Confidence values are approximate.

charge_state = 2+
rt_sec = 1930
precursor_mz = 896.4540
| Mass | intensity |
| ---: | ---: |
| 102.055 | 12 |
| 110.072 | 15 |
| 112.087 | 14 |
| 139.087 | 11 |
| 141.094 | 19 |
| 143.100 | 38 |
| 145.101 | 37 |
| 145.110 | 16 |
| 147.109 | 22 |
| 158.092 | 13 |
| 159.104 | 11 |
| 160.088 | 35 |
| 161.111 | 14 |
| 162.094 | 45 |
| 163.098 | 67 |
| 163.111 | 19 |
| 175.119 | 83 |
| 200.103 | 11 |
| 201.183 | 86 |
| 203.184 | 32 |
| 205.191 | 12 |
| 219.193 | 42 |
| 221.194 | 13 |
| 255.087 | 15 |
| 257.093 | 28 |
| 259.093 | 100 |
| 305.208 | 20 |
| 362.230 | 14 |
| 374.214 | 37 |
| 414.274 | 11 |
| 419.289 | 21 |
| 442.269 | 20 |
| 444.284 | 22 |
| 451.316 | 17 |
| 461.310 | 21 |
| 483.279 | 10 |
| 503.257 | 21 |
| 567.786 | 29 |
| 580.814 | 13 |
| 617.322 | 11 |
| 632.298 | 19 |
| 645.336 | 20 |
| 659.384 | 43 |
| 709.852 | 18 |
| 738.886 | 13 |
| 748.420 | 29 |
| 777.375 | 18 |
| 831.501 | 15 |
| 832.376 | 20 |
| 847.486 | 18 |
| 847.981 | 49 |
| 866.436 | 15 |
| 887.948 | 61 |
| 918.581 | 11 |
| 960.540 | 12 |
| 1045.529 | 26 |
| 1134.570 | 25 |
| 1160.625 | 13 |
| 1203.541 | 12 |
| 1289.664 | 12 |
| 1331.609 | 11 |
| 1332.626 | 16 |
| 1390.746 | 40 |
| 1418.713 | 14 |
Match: [+304.2054]-RQLEEAEEEAQR 99%
Elemental formula: C66[13C]7H122N23[15N]O28
Calculated monoisotopic mass: 1790.9066 Da
Mass error: -7.3 ppm
Bond coverage: 8 of 11
What each peak is: y1 +R 175.119, y3 +AQ 374.214, y4 +E 503.257, y5 +E 632.298, y7 +AE 832.376, y10 +LEE 1203.541, y11 +Q 1331.609, b1 +[+304.2054]-R 461.310, b4 +QLE 831.501, b5 +E 960.540, b7 +AE 1160.625, b7++ 580.814, b8 +E 1289.664, b8++ 645.336, b9 +E 1418.713, b9++ 709.852, y1-NH3 158.092, p-NH3++ 887.948, Imm-E 102.055, Imm-R-NH3 112.087

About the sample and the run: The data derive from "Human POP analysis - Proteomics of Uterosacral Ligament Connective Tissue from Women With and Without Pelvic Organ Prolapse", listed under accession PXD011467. The sample analysed here came from Homo sapiens. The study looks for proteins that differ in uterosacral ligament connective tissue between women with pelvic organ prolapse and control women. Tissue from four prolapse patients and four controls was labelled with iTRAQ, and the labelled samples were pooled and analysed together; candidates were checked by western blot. Experimental condition: material: uterosacral ligament connective tissue. Protease for the digest: trypsin. Acquired on Q Exactive.